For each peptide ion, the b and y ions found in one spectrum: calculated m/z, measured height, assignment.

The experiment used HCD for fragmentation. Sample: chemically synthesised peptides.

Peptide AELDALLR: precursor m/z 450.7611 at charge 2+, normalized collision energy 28
```text
MZ 175.119, rel_int 6, annotation y1
MZ 201.087, rel_int 59, annotation b2
MZ 288.203, rel_int 8, annotation y2
MZ 294.179, rel_int 1, annotation y5^2
MZ 314.171, rel_int 3, annotation b3
MZ 350.721, rel_int 6, annotation y6^2
MZ 401.287, rel_int 9, annotation y3
MZ 429.198, rel_int 1, annotation b4
MZ 472.324, rel_int 31, annotation y4
MZ 500.235, rel_int 1, annotation b5
MZ 587.351, rel_int 58, annotation y5
MZ 700.435, rel_int 100, annotation y6
MZ 829.478, rel_int 4, annotation y7
```

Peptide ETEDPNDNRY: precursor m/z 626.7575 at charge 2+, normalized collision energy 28
```text
MZ 182.081, rel_int 2, annotation y1
MZ 231.098, rel_int 10, annotation b2
MZ 338.182, rel_int 3, annotation y2
MZ 360.140, rel_int 2, annotation b3
MZ 389.678, rel_int 45, annotation y6^2
MZ 447.191, rel_int 9, annotation y7^2
MZ 452.225, rel_int 12, annotation y3
MZ 475.167, rel_int 5, annotation b4
MZ 511.712, rel_int 2, annotation y8^2
MZ 536.221, rel_int 1, annotation b9^2
MZ 562.236, rel_int 2, annotation y9^2
MZ 567.252, rel_int 9, annotation y4
MZ 572.220, rel_int 1, annotation b5
MZ 681.295, rel_int 10, annotation y5
MZ 686.263, rel_int 1, annotation b6
MZ 778.348, rel_int 100, annotation y6
MZ 801.290, rel_int 1, annotation b7
MZ 893.375, rel_int 24, annotation y7
MZ 1022.417, rel_int 17, annotation y8
MZ 1123.465, rel_int 1, annotation y9
```

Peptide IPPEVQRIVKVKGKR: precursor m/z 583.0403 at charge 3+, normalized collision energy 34
```text
MZ 175.119, rel_int 11, annotation y1
MZ 211.144, rel_int 5, annotation b2
MZ 294.203, rel_int 1, annotation y5^2
MZ 303.214, rel_int 1, annotation y2
MZ 358.250, rel_int 1, annotation y6^2
MZ 360.235, rel_int 2, annotation y3
MZ 488.330, rel_int 2, annotation y4
MZ 542.377, rel_int 1, annotation y9^2
MZ 587.399, rel_int 1, annotation y5
MZ 655.941, rel_int 7, annotation y11^2
MZ 715.494, rel_int 2, annotation y6
MZ 720.462, rel_int 7, annotation y12^2
MZ 768.988, rel_int 100, annotation y13^2
MZ 814.562, rel_int 1, annotation y7
MZ 817.515, rel_int 12, annotation y14^2
MZ 927.646, rel_int 1, annotation y8
```

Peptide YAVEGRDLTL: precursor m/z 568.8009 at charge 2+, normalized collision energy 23
```text
MZ 132.102, rel_int 12, annotation y1
MZ 233.150, rel_int 32, annotation y2
MZ 235.108, rel_int 100, annotation b2
MZ 334.176, rel_int 23, annotation b3
MZ 346.234, rel_int 1, annotation y3
MZ 396.188, rel_int 2, annotation b7^2
MZ 402.217, rel_int 1, annotation y7^2
MZ 451.751, rel_int 40, annotation y8^2
MZ 452.730, rel_int 7, annotation b8^2
MZ 461.261, rel_int 1, annotation y4
MZ 463.219, rel_int 10, annotation b4
MZ 487.269, rel_int 3, annotation y9^2
MZ 503.254, rel_int 31, annotation b9^2
MZ 520.240, rel_int 1, annotation b5
MZ 617.362, rel_int 2, annotation y5
MZ 674.383, rel_int 39, annotation y6
MZ 676.341, rel_int 2, annotation b6
MZ 791.368, rel_int 3, annotation b7
MZ 803.426, rel_int 61, annotation y7
MZ 902.494, rel_int 69, annotation y8
MZ 904.452, rel_int 25, annotation b8
MZ 973.531, rel_int 16, annotation y9
MZ 1005.500, rel_int 12, annotation b9
```

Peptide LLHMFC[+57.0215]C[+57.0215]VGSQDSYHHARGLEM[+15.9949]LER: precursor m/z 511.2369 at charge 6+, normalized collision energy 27
```text
MZ 175.119, rel_int 11, annotation y1
MZ 227.175, rel_int 5, annotation b2
MZ 304.162, rel_int 9, annotation y2
MZ 321.675, rel_int 2, annotation b5^2
MZ 364.194, rel_int 2, annotation y9^3
MZ 364.234, rel_int 9, annotation b3
MZ 401.691, rel_int 14, annotation b6^2
MZ 409.880, rel_int 10, annotation y10^3
MZ 417.246, rel_int 10, annotation y3
MZ 455.567, rel_int 9, annotation y11^3
MZ 481.706, rel_int 27, annotation b7^2
MZ 495.275, rel_int 8, annotation b4
MZ 509.921, rel_int 9, annotation y12^3
MZ 510.269, rel_int 12, annotation y8^2
MZ 531.240, rel_int 9, annotation b8^2
MZ 538.932, rel_int 34, annotation y13^3
MZ 545.787, rel_int 12, annotation y9^2
MZ 559.751, rel_int 7, annotation b9^2
MZ 564.281, rel_int 5, annotation y4
MZ 577.274, rel_int 100, annotation y14^3
MZ 603.267, rel_int 2, annotation b10^2
MZ 619.960, rel_int 26, annotation y15^3
MZ 642.343, rel_int 12, annotation b5
MZ 648.971, rel_int 29, annotation y16^3
MZ 667.978, rel_int 54, annotation y17^3
MZ 682.846, rel_int 13, annotation y11^2
MZ 764.378, rel_int 3, annotation y12^2
MZ 802.374, rel_int 11, annotation b6
MZ 807.894, rel_int 6, annotation y13^2
MZ 865.407, rel_int 7, annotation y14^2
MZ 962.405, rel_int 6, annotation b7
MZ 963.429, rel_int 4, annotation b24^3
MZ 1061.473, rel_int 2, annotation b8
```